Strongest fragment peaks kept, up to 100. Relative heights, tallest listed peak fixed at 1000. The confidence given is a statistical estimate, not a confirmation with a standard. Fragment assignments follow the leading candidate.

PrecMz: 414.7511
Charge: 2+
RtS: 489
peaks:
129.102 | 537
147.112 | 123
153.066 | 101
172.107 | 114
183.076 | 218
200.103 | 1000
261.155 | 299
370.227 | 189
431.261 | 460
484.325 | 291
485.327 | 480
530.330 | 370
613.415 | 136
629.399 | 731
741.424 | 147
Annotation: 129.102 y1-H2O, 147.112 y1, 172.107 a2, 183.076 b2-NH3, 200.103 b2, 261.155 y2, 431.261 y4, 530.330 y5, 629.399 y6
Candidates, best first:
1. AQVVGINK [confident, 99%]
Bond coverage: 5 of 7 | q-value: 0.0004 | From protein: Serine--tRNA ligase (CPZ25_006540, A0A4P9C692) | Neutral mass: 827.488 Da | Stretches of unproven order: A1-Q2, G5-I6

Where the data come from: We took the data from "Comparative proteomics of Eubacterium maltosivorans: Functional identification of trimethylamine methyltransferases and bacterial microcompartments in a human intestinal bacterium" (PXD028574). The sample is from Eubacterium maltosivorans. Sample details: material: cells; medium: basal medium with 2.5 g/L peptone and 2.5 g/L yeast extract; time: late exponential phase. The sample was digested using trypsin. Run on Orbitrap Exploris 480, fragmented with HCD.